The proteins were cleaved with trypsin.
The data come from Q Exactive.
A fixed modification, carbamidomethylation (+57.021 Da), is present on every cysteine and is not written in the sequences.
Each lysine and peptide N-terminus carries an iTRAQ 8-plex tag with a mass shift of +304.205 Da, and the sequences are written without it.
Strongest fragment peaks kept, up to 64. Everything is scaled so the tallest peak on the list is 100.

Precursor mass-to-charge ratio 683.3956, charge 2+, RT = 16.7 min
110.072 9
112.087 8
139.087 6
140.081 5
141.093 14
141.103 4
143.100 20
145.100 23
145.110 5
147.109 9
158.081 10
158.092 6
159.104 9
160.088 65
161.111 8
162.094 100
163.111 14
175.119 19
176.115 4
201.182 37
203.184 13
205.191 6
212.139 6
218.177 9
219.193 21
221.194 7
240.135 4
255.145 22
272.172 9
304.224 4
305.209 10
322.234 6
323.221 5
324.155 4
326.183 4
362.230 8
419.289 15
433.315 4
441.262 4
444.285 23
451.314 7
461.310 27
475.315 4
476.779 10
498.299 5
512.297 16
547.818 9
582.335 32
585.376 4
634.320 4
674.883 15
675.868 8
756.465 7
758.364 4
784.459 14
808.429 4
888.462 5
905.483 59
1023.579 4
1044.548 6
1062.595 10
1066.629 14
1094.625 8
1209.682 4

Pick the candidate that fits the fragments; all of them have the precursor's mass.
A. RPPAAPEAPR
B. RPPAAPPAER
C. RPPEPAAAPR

Chosen: C (RPPEPAAAPR). A count of matched b and y ions gives 9 for A, 4 for B and 13 for C.

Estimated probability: 0.99
Peak assignments: 112.087 (immonium R-NH3), 158.092 (y1-NH3), 175.119 (y1), 240.135 (int. PAA), 255.145 (y2-NH3), 272.172 (y2), 324.155 (int. PPE), 326.183 (y3-NH3), 433.315 (a1), 441.262 (b5++), 461.310 (b1), 476.779 (b6++), 512.297 (b7++), 547.818 (b8++), 582.335 (y6), 674.883 (prec-NH3++), 756.465 (a4), 784.459 (b4), 808.429 (y8), 888.462 (y9-NH3), 905.483 (y9), 1023.579 (b7), 1066.629 (a8), 1094.625 (b8)